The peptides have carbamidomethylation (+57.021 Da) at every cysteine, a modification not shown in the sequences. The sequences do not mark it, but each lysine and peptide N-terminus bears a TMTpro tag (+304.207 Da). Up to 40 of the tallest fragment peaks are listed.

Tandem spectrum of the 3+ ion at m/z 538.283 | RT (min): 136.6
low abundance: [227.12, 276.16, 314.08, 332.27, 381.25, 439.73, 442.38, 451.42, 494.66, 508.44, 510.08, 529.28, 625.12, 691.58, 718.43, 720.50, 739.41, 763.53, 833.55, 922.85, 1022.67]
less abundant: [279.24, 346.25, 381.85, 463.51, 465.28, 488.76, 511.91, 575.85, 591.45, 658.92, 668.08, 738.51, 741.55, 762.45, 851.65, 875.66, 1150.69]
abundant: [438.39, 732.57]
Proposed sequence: CPEALFQPSFL
Conf.: 0.50
Other candidates: CPEAIFQPSFL (0.50)
Fragment ions for the first candidate:
  279.24 y2
  463.51 y4
  591.45 y5
  738.51 y6
  851.65 y7
  922.85 y8
  465.28 b1
  691.58 b3
  762.45 b4
  381.85 b4++
  875.66 b5
  438.39 b5++
  1022.67 b6
  511.91 b6++
  1150.69 b7
  575.85 b7++
  668.08 b9++
  741.55 b10++
  720.50 y6-H2O
  833.55 y7-H2O
  658.92 b9-H2O++
  732.57 b10-H2O++
  739.41 y6 13C
  763.53 b4 13C

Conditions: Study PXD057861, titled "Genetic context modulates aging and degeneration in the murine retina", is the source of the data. The sample was sourced from Mus musculus. Sample conditions: material: retina; mixed conditions: nine mouse strains at 4, 12 and 18 months, both sexes, plus pooled carrier channel. The digestion used trypsin. Acquisition: CID on Orbitrap Eclipse. Fragment masses are of low resolution, good to about 0.5 m/z.